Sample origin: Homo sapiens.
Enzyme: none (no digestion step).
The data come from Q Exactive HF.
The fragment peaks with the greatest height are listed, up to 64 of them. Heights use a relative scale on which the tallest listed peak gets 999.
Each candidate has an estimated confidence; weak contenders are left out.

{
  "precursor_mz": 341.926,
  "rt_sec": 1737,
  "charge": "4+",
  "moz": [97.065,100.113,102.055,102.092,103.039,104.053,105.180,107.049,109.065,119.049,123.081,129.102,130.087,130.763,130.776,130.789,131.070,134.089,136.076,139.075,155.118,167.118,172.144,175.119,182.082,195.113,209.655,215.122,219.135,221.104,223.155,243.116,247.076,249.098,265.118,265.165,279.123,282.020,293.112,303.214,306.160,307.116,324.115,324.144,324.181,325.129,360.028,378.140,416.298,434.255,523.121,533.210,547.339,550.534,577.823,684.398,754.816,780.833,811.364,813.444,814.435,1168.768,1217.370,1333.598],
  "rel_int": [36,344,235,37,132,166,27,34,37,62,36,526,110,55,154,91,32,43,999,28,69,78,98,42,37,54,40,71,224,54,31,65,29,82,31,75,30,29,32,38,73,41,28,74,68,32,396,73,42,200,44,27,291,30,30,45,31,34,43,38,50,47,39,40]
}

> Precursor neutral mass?
1363.675 Da, found by subtracting 1.00728 from the m/z and multiplying the difference by 4.

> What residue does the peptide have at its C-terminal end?
Methionine, i.e. M.

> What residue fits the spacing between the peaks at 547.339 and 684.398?
Measured gap 137.059 versus residue mass 137.059: a match to histidine (H).

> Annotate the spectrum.
306.160 y2 +RM
434.255 y3 +K
547.339 y4 +L
684.398 y5 +H
813.444 y6 +E
243.116 b2-NH3
102.055 Imm-E
104.053 Imm-M
136.076 Imm-Y

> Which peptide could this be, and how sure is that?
{"KMYEEHLKRM": "very strong, 99%"}

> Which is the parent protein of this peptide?
Enhancer of rudimentary homolog (ERH, P84090), residues 34 to 43.

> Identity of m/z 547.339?
Ion: y4. m/z: 547.339. Corresponds to the last 4 residues (LKRM), charge 1+.

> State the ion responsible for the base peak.
m/z 136.076 is Imm-Y: the immonium ion of tyrosine.

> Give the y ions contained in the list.
y2, y3, y4, y5 and y6.